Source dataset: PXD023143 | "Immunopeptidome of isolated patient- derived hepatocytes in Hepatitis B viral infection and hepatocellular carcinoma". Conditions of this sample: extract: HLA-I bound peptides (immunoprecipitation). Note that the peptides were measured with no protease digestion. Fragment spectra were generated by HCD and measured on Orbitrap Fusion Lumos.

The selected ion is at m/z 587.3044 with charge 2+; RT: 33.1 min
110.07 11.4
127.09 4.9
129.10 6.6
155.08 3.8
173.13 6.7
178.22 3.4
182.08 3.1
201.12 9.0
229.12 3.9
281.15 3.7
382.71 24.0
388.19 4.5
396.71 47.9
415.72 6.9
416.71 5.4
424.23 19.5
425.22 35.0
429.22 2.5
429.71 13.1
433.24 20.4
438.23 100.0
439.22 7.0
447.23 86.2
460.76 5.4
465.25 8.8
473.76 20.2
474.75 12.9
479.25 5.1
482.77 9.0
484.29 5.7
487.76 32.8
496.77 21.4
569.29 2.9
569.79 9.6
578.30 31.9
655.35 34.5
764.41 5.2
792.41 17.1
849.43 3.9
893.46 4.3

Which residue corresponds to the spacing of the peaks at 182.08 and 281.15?
The gap is 99.07, which matches valine (V), residue mass 99.07.

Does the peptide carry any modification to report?
Nope.

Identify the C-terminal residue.
Tyrosine [Y].

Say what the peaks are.
ion	m/z
y1	182.08
y2	281.15
b4	484.29
b6	655.35
b7	792.41
b7^2+	396.71
b8	893.46
b8^2+	447.23
b9^2+	496.77
b7-NH3^2+	388.19
b8-H2O^2+	438.23
b9-H2O^2+	487.76
a7	764.41
precursor-H2O^2+	578.30
internal-TV-CO	173.13
internal-TV	201.12
internal-VE	229.12
imm(H)	110.07

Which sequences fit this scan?
RVVEGNHTVY (0.99)

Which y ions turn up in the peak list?
y1 and y2.

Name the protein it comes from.
Cytohesin-1 (CYTH1, Q15438), residues 346 to 355.

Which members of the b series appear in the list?
b4, b6, b7, b8 and b9.